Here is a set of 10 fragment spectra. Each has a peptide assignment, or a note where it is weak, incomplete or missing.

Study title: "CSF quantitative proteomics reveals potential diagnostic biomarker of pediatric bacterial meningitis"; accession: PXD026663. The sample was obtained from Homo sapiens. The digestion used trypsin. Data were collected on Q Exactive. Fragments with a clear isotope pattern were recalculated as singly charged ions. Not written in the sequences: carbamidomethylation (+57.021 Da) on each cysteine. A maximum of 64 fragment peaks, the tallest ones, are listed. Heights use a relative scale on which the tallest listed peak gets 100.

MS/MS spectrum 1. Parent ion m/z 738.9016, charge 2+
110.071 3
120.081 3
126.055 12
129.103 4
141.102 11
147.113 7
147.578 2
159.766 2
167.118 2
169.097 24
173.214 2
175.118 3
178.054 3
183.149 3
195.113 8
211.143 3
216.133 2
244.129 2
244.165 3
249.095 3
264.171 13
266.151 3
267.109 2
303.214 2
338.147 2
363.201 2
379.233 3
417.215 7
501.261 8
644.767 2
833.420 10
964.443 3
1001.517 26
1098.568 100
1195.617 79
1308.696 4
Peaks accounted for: 175.118 [y1 +R], 833.420 [y7], 417.215 [y7 2+], 1001.517 [y9 +PA], 501.261 [y9 2+], 1098.568 [y10 +P], 1195.617 [y11 +P], 1308.696 [y12 +L], 169.097 [b2 +AP], 379.233 [b4 +LP], 264.171 [b3-H2O], 141.102 [a2], 167.118 [PP-CO internal], 183.149 [PL-CO internal], 195.113 [PP internal], 211.143 [PL internal], 266.151 [PPA internal], 363.201 [PPPA internal], 120.081 [F immonium]
ID: APLPPPAPSQFQAR
Est. probability: 90%
Close rivals: none in contention
PTMs: none | Chemical formula: C68H105N19O18 | Explained intensity: 85%

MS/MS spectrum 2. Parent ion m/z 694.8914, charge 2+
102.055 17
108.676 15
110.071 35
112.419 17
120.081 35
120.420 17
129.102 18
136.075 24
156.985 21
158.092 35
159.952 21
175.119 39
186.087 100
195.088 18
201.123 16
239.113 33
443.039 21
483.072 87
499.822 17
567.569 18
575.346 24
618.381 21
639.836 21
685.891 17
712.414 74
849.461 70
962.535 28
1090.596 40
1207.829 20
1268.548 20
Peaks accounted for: 175.119 [y1 +R], 575.346 [y5], 712.414 [y6 +H], 849.461 [y7 +H], 962.535 [y8 +I], 1090.596 [y10 +GA], 186.087 [b2 +NA], 158.092 [a2], 685.891 [precursor-H2O 2+], 201.123 [IS internal], 239.113 [HT internal], 110.071 [H immonium]
ID: NALGAIHHTISVR
Est. probability: 99%
Close rivals: none in contention
PTMs: none | Chemical formula: C60H101N21O17 | Explained intensity: 54%

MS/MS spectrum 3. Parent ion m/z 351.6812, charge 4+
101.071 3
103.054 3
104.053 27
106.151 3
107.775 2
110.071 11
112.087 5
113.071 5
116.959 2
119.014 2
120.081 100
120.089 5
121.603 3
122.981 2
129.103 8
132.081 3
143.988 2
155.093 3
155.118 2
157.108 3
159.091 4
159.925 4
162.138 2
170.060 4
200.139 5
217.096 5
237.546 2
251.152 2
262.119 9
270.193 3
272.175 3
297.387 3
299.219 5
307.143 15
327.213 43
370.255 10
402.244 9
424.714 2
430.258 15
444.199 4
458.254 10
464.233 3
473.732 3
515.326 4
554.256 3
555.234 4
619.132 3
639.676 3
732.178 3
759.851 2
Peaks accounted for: 307.143 [y2 +CK], 444.199 [y3 +H], 473.732 [y7 2+], 270.193 [b2 +RL], 327.213 [b3 +G], 458.254 [b4 +M], 129.103 [y1-H2O], 555.234 [y4-NH3], 299.219 [a3], 430.258 [a4], 262.119 [FN internal], 101.071 [Q immonium], 104.053 [M immonium], 110.071 [H immonium], 112.087 [R-NH3 immonium], 120.081 [F immonium]
ID: RLGMFNIQHCK
Est. probability: 99%
Close rivals: none in contention
PTMs: only the fixed ones | Chemical formula: C60H98N20O15S2 | Explained intensity: 70%

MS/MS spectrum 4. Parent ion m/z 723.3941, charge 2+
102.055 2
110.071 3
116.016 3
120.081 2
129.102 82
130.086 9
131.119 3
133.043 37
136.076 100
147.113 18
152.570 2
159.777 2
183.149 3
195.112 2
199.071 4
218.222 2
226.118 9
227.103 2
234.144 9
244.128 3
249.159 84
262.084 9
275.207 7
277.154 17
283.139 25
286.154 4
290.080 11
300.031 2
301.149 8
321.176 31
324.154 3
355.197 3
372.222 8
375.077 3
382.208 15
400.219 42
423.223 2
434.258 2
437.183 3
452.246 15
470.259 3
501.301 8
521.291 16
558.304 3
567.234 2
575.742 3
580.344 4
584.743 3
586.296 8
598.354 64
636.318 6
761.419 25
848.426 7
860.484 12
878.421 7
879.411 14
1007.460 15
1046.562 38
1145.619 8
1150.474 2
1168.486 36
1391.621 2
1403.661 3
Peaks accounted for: 147.113 [y1 +K], 275.207 [y2 +K], 501.301 [y4 +PE], 598.354 [y5 +P], 761.419 [y6 +Y], 860.484 [y7 +V], 1046.562 [y8 +W], 301.149 [b3 +GDK], 400.219 [b4 +V], 586.296 [b5 +W], 848.426 [b7 +VY], 129.102 [y1-H2O], 130.086 [y1-NH3], 580.344 [y5-H2O], 283.139 [b3-H2O], 382.208 [b4-H2O], 372.222 [a4], 558.304 [a5], 195.112 [PP internal], 227.103 [PE internal], 244.128 [DK internal], 286.154 [VW internal], 324.154 [PPE internal], 355.197 [PEK internal], 452.246 [PPEK internal], 102.055 [E immonium], 136.076 [Y immonium]
ID: GDKVWVYPPEKK
Est. probability: 99%
Close rivals: none in contention
PTMs: none | Chemical formula: C69H104N16O18 | Explained intensity: 59%

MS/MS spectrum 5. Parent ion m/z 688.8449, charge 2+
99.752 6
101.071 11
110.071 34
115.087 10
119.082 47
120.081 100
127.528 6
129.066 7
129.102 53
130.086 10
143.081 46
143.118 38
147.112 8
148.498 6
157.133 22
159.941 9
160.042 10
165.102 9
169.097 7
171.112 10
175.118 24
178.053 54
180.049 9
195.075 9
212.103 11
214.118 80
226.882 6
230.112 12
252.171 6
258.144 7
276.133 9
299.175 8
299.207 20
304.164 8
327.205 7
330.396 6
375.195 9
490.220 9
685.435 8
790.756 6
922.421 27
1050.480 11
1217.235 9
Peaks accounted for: 175.118 [y1 +R], 304.164 [y2 +E], 375.195 [y3 +A], 490.220 [y4 +D], 922.421 [y8], 1050.480 [y9 +Q], 143.081 [b2 +AA], 214.118 [b3 +A], 327.205 [b4 +I], 115.087 [a2], 299.207 [a4], 101.071 [Q immonium]
ID: AAAIQTMSLDAER
Est. probability: 99%
Close rivals: none in contention
PTMs: none | Chemical formula: C56H97N17O21S | Explained intensity: 33%

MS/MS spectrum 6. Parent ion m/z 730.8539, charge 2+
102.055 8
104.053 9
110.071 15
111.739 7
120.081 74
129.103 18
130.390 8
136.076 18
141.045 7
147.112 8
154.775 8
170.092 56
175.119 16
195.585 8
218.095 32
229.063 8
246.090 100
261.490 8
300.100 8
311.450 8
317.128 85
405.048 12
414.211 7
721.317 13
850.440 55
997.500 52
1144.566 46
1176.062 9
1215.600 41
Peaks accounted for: 175.119 [y1 +R], 850.440 [y7], 997.500 [y8 +F], 1144.566 [y9 +F], 1215.600 [y10 +A], 246.090 [b2 +NM], 317.128 [b3 +A], 229.063 [b2-NH3], 300.100 [b3-NH3], 218.095 [a2], 102.055 [E immonium], 104.053 [M immonium], 120.081 [F immonium]
ID: NMAFFGLTEFQR
Est. probability: 90%
Close rivals: none in contention
PTMs: none | Chemical formula: C67H97N17O18S | Explained intensity: 72%

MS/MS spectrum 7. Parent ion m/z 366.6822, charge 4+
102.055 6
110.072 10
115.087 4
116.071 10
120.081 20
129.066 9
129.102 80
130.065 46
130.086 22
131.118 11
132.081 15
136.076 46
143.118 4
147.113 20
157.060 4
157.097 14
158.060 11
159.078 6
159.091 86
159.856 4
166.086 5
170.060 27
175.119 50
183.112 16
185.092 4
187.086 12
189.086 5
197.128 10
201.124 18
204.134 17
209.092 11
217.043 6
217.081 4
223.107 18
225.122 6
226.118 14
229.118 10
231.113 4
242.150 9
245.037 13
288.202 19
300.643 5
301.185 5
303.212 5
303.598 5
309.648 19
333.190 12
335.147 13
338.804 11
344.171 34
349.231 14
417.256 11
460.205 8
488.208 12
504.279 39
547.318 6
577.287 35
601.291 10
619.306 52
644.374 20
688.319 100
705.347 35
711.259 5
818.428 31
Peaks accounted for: 175.119 [y1 +R], 303.212 [y2 +K], 417.256 [y3 +N], 577.287 [y4 +C], 705.347 [y5 +Q], 818.428 [y6 +I], 460.205 [b4], 688.319 [y5-NH3], 226.118 [b2-H2O], 159.091 [W immonium]
ID: DKDTWIQCNKR
Est. probability: 99%
Close rivals: none in contention
PTMs: only the fixed ones | Chemical formula: C61H98N20O20S | Explained intensity: 31%

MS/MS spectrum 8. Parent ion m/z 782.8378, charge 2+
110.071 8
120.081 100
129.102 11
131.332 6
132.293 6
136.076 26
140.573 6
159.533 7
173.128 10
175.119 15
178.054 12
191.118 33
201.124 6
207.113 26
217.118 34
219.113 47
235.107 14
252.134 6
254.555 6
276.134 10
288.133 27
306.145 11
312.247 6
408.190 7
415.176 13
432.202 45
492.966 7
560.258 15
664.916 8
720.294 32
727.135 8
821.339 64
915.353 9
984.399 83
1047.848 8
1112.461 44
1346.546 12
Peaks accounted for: none
ID: unidentified

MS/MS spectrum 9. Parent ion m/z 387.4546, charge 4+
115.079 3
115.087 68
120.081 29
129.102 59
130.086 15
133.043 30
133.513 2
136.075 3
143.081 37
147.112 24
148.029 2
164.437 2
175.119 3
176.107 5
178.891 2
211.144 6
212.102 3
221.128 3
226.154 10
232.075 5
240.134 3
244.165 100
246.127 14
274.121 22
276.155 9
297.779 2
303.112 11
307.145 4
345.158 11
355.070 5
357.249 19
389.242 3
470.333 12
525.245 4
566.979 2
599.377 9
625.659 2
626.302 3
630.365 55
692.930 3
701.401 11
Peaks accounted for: none
ID: unidentified

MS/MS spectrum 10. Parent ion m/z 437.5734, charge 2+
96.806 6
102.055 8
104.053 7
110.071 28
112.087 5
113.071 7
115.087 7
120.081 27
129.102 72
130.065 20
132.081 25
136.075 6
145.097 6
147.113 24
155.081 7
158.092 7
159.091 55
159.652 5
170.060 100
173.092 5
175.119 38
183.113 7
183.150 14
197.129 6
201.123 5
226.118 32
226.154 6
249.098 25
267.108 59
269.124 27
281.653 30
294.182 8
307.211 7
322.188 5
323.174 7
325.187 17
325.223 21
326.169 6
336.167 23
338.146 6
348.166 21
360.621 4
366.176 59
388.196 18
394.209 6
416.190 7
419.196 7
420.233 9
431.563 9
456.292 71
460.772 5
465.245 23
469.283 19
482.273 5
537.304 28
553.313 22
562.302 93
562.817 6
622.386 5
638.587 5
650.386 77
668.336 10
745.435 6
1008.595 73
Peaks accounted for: none
ID: no peptide assigned